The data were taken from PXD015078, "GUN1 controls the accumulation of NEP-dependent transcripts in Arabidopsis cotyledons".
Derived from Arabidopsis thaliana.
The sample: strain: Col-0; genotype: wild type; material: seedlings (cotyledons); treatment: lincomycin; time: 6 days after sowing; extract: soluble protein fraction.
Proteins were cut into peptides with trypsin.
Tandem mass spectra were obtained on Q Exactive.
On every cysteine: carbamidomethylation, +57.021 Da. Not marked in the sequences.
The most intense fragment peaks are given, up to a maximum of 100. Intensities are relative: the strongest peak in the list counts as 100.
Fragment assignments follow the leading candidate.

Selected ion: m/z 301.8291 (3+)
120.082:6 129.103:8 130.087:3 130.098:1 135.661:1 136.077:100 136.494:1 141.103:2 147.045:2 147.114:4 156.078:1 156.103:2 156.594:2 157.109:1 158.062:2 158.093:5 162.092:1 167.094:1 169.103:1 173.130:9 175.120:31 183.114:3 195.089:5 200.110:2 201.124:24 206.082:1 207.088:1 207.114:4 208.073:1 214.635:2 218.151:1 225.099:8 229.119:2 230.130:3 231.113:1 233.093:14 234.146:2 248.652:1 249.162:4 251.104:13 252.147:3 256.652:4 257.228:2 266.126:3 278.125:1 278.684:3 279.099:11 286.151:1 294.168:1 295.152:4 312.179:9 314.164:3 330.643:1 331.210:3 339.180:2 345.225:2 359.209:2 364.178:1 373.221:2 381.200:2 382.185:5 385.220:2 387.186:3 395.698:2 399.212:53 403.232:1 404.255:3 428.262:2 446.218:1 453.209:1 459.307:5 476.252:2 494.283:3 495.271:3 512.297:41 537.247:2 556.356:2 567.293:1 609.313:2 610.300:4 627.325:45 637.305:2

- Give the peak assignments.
  175.120 y1, 312.179 y2, 156.594 y2^2, 399.212 y3, 200.110 y3^2, 512.297 y4, 256.652 y4^2, 627.325 y5, 314.164 y5^2, 395.698 y6^2, 157.109 y1-H2O, 158.093 y1-NH3, 294.168 y2-H2O, 295.152 y2-NH3, 381.200 y3-H2O, 382.185 y3-NH3, 494.283 y4-H2O, 495.271 y4-NH3, 609.313 y5-H2O, 610.300 y5-NH3, 387.186 y6-NH3^2, 249.162 a2, 173.130 int IS-CO, 183.114 int IS-H2O, 201.124 int IS, 207.088 int SH-H2O, 225.099 int SH, 229.119 int DI, 251.104 int YD-CO, 279.099 int YD, 453.209 int DISH, 136.077 immonium Y

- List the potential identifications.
  IYDISHR [99%]